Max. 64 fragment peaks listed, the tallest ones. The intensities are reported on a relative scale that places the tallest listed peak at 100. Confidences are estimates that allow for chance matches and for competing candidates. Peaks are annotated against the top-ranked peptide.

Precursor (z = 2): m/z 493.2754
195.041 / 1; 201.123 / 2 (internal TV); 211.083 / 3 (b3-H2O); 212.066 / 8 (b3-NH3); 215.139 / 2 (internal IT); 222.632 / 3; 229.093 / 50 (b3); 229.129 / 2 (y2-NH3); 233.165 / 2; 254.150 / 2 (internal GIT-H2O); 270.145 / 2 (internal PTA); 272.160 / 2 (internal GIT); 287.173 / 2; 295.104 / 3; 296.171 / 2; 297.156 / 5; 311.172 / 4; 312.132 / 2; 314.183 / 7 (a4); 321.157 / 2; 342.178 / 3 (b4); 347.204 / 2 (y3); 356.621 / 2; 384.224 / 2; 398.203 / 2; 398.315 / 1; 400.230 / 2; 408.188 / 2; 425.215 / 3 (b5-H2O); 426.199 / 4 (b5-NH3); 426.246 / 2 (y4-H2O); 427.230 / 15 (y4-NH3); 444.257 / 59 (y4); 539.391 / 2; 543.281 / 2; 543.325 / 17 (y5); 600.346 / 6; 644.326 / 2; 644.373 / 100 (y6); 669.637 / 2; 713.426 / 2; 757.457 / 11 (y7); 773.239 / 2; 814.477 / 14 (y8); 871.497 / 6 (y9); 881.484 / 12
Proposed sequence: NGGITVPTAR
Estimated probability: 99%
Formula: C41H72N14O14
Monoisotopic mass: 984.5352 Da
Precursor error: +1.0 ppm
Explained intensity: 83%
Bond coverage: 7 of 9
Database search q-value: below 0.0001
Protein match: Uncharacterized protein (CT0828, Q8KE62)
Location: 275-284
Protein's organism: Chlorobaculum tepidum
Measured neutral mass: 984.536 Da

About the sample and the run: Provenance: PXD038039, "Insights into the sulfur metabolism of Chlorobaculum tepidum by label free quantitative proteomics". Source species: Chlorobaculum tepidum TLS. Sample conditions: material: whole cell lysate; time: 40 hours post incubation. Cleaved with trypsin. The fragments were produced by HCD.